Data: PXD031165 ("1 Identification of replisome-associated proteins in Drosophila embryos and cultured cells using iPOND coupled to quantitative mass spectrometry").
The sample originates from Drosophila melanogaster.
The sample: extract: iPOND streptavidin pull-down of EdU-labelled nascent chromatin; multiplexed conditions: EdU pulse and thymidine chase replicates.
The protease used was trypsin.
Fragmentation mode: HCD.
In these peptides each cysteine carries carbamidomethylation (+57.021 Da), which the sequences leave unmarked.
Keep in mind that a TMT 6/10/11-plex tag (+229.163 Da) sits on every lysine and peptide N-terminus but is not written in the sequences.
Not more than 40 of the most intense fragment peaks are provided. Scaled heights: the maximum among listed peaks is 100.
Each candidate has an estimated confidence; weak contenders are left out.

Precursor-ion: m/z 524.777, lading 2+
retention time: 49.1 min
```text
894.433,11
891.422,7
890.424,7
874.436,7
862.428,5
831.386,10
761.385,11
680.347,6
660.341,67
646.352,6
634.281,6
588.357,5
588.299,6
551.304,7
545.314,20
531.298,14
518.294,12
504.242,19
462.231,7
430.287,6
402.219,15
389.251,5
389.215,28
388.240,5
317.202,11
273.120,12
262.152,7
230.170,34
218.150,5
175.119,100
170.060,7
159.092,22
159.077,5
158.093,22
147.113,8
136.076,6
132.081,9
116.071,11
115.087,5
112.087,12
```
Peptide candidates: {"SIDDVDR": "95%"}
Formula: C40[13C]4H74N11[15N]O17
Calculated monoisotopic mass: 1047.5399 Da
Intensity explained: 59%
Bond coverage: 5 of 6
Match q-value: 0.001
Measured neutral mass: 1047.539 Da
Stretches of unproven order: V5-D6
Peak identities: 175.119: y1, 389.215: y3, 504.242: y4, 317.202: b1, 430.287: b2, 545.314: b3, 660.341: b4, 874.436: b6, 158.093: y1-NH3, 273.120: y2-NH3, 112.087: imm R-NH3, 230.170: cleaved tag